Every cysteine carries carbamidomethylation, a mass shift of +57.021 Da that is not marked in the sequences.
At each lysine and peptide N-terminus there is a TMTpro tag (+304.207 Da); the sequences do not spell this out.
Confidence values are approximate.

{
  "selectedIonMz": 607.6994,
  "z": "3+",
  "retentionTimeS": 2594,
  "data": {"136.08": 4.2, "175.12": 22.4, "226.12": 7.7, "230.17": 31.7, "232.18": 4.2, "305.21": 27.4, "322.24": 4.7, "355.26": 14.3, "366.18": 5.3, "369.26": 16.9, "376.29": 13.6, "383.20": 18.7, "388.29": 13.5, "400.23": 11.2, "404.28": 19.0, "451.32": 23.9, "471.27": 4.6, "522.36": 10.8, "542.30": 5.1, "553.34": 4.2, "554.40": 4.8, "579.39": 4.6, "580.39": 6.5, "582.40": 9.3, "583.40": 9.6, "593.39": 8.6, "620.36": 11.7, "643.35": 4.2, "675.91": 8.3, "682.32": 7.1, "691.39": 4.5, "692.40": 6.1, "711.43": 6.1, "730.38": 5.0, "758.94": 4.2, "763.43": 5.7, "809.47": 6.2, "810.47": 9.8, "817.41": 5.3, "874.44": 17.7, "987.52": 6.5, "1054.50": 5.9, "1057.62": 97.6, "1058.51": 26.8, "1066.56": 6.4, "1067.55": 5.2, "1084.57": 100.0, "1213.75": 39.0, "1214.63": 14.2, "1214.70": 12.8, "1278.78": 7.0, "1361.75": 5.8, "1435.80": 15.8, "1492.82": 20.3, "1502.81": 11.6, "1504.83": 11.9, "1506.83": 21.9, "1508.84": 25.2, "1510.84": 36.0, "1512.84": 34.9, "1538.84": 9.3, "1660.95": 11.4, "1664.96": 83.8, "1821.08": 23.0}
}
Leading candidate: KPLGSSTAAPQR (99%)
Theoretical neutral mass: 1820.0765 Da
Intensity explained: 28%
Bond coverage: 10 of 11
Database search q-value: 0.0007
From protein: Microtubule-associated protein RP/EB family member 1 (Mapre1, Q61166)
Taxon: Mus musculus
Residues whose order the peaks leave open: P10-Q11
Annotation: 175.12 y(1); 305.21 cleaved tag; 369.26 b(1)²⁺; 383.20 y(3)-NH3; 400.23 y(3); 471.27 y(4); 542.30 y(5); 643.35 y(6); 675.91 b(8)²⁺; 711.43 b(9)²⁺; 730.38 y(7); 817.41 y(8); 874.44 y(9); 987.52 y(10); 1066.56 y(11)-H2O; 1067.55 y(11)-NH3; 1084.57 y(11); 1821.08 precursor

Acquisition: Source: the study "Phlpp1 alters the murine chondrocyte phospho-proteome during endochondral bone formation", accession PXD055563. Derived from Mus musculus. Experimental condition: material: chondrocytes; extract: total protein (unenriched); fraction: 04. Proteolysis was carried out with trypsin. Instrument for these spectra: Orbitrap Fusion Lumos.